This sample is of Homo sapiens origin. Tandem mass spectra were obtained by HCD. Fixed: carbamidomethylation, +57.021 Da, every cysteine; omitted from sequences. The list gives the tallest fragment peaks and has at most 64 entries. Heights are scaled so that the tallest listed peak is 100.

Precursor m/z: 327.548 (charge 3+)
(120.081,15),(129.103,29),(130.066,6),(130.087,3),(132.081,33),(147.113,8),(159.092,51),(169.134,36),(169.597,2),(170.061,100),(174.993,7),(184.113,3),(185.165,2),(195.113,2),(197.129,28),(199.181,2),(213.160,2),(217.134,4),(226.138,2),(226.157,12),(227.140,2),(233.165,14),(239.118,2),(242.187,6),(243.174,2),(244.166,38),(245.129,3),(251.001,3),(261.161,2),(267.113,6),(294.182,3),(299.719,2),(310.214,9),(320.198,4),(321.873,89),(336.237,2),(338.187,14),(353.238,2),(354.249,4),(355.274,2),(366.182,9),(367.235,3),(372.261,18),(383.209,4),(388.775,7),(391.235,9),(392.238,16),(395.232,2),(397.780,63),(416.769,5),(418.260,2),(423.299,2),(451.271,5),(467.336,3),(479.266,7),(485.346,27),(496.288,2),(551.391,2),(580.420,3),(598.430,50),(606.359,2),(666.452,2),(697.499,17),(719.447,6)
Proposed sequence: WPVILKPK, near certain, 99%
Elemental formula: C50H81N11O9
Matched intensity: 63%
Backbone bonds with an ion: 7 of 7
Organism: Homo sapiens
Measured neutral mass: 979.622 Da
Residues whose order the peaks leave open: none
Marked peaks: {"y1-H2O": 129.103, "y1-NH3": 130.087, "y1": 147.113, "imm(W)": 159.092, "int(PV-CO)": 169.134, "int(VI-CO)": 185.165, "int(PV)": 197.129, "int(VI)": 213.160, "y2-H2O": 226.157, "y2-NH3": 227.140, "int(LK)": 242.187, "y4++": 243.174, "y2": 244.166, "y5++": 299.719, "int(PVI)": 310.214, "p-NH3+++": 321.873, "y3-H2O": 354.249, "int(ILK)": 355.274, "y3": 372.261, "b3": 383.209, "y7++": 397.780, "int(PVIL)": 423.299, "y4-H2O": 467.336, "y4": 485.346, "b4": 496.288, "int(PVILK)": 551.391, "y5": 598.430, "y6": 697.499}